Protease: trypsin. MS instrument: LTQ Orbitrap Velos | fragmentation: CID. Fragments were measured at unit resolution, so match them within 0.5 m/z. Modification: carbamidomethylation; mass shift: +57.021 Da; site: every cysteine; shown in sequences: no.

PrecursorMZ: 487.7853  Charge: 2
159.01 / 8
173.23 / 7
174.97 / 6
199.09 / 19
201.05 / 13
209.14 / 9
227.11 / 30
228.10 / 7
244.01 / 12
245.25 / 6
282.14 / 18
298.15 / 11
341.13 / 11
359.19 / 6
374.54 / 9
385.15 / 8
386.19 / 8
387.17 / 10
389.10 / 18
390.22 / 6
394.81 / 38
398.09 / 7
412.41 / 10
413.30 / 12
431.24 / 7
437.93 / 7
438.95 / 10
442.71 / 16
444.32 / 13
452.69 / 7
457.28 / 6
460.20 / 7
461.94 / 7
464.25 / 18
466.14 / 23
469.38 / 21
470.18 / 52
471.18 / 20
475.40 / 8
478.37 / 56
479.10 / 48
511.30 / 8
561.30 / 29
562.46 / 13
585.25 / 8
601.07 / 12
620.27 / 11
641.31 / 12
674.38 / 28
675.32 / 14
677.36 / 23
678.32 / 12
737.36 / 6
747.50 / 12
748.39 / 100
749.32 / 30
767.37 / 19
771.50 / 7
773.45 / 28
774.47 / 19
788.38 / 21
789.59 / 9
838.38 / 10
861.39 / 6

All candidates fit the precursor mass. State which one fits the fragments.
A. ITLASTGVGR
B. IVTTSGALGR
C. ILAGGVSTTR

Answer: C (ILAGGVSTTR). Looking at matched b and y ions, we get 4 for A, 3 for B and 13 for C.

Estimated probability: 99%
Identified fragments:
174.97: y1
199.09: a2
209.14: b2-H2O
227.11: b2
282.14: y5^2+
298.15: b3
359.19: y3-H2O
412.41: b5
431.24: y9^2+
464.25: y4
478.37: p-H2O^2+
511.30: b6
620.27: y6
677.36: y7
678.32: y7 isotope
748.39: y8
749.32: y8 isotope
861.39: y9